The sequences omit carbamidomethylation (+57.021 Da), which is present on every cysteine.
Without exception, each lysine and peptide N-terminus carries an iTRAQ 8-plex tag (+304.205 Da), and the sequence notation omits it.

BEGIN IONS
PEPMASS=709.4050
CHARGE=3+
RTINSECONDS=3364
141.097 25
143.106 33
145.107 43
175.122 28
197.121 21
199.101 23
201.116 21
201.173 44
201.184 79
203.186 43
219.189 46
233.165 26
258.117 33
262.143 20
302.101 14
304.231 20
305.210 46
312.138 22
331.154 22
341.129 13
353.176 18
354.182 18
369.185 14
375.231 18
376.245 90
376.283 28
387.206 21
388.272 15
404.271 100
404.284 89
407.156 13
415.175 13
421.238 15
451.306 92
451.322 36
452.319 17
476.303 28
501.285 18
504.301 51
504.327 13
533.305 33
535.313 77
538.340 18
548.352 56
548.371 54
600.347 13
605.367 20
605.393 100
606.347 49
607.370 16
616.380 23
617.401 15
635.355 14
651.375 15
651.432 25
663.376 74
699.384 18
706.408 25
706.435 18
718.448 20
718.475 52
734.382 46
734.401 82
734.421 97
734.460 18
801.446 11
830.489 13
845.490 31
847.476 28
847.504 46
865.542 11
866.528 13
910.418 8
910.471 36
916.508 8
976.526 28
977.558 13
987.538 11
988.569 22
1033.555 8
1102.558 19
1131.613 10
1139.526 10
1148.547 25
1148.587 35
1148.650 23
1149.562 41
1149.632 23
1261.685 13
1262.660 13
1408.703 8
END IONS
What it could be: {"VMAGALEGDIFIGPK": "50%", "VMAGALEGDLFIGPK": "50%"}
Leucine and isoleucine cannot be told apart here.
Precursor neutral mass: 2125.193 Da
Fragment ions for the leading candidate: 305.210: whole tag | 376.283: a1 | 404.284: b1 | 451.322: y1 | 535.313: b2 | 548.371: y2 | 605.393: y3 | 606.347: b3 | 663.376: b4 | 718.475: y4 | 734.421: b5 | 847.504: b6 | 865.542: y5 | 976.526: b7 | 1033.555: b8 | 1148.587: b9 | 1261.685: b10

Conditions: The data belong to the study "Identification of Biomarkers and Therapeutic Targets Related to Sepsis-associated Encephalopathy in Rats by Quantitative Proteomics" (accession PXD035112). Origin (species): Rattus norvegicus. Recorded for this sample: strain: Sprague-Dawley; material: whole brain tissue; time: 24 h after surgery; mixed groups: cecal ligation and puncture sepsis and sham surgery. Protease for the digest: trypsin. The data come from TripleTOF 5600.